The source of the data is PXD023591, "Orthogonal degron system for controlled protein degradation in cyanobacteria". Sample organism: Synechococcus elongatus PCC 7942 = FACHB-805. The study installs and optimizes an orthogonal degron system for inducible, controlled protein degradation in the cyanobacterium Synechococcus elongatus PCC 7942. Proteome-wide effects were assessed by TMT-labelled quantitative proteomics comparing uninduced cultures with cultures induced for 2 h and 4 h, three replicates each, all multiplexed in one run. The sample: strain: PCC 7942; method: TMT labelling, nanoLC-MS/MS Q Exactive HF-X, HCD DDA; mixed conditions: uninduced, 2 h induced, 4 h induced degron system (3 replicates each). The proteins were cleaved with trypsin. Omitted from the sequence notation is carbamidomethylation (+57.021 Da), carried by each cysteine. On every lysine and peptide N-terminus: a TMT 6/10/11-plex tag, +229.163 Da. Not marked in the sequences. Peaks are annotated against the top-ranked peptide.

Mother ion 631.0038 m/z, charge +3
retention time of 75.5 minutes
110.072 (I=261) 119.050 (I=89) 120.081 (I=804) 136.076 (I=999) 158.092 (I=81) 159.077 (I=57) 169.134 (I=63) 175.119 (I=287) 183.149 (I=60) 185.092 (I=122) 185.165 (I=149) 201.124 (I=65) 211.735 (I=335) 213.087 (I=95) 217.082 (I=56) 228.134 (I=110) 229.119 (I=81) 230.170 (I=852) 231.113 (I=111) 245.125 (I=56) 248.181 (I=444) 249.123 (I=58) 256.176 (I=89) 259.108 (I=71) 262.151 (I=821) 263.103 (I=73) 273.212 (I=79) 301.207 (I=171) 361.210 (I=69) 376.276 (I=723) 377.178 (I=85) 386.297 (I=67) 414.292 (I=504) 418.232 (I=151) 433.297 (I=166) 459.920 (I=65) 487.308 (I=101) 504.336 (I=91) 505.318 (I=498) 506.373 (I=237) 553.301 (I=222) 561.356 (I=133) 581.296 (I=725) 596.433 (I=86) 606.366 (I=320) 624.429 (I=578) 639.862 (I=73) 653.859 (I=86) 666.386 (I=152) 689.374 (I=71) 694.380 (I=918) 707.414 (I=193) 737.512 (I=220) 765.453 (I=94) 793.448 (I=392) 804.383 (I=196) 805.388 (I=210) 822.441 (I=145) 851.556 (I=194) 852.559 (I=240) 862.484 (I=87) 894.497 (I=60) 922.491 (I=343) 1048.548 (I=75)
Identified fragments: 120.081 = immonium F | 136.076 = immonium Y | 201.124 = internal VE-28 | 217.082 = internal DT | 229.119 = internal VE | 230.170 = intact tag | 263.103 = internal FD | 361.210 = b1 | 376.276 = y1 | 418.232 = b2 | 487.308 = y2-18 | 505.318 = y2 | 553.301 = a3 | 581.296 = b3 | 606.366 = y3 | 666.386 = a4 | 694.380 = b4 | 707.414 = y4 | 765.453 = a5 | 793.448 = b5 | 822.441 = y5 | 894.497 = a6 | 922.491 = b6
Candidate: MGYLVEFDTTEK (secure)
Modified residues: only the fixed ones
Error: +2.4 ppm
Intensity explained: 53%
Bonds covered: 11 of 11
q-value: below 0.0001